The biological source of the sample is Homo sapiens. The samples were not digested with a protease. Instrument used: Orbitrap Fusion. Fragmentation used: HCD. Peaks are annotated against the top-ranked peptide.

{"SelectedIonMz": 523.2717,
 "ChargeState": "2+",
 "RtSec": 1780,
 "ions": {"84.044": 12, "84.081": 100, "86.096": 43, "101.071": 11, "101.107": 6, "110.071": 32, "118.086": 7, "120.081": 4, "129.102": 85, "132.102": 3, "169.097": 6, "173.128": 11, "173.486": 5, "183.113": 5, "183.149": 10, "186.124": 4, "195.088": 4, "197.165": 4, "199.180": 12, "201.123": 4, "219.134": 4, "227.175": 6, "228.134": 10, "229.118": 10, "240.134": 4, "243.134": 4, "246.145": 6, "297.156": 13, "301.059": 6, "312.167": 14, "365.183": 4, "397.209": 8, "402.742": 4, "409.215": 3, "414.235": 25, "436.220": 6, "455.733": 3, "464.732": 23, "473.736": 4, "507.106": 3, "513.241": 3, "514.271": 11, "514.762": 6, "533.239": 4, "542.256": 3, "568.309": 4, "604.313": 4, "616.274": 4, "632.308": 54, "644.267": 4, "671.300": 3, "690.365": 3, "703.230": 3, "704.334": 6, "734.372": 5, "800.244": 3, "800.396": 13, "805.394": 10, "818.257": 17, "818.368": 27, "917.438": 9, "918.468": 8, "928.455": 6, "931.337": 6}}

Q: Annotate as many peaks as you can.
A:
- 84.044: E-H2O immonium
- 84.081: K-NH3 immonium
- 101.107: a1
- 110.071: H immonium
- 118.086: y1
- 120.081: F immonium
- 312.167: y3
- 436.220: b7^2
- 464.732: b8^2
- 514.762: p-NH3^2
- 542.256: y5
- 671.300: y6
- 734.372: b6
- 818.368: y7
- 917.438: y8
- 928.455: b8

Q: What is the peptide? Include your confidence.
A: KVFETEHGV
Match confidence: 0.99
Probably co-isolated: KM[Oxidation]EQVPAQV, charge 2, m/z 523.27; its peaks: y2 246.145, y4 414.235, b4 533.239, b5 632.308, b7 800.396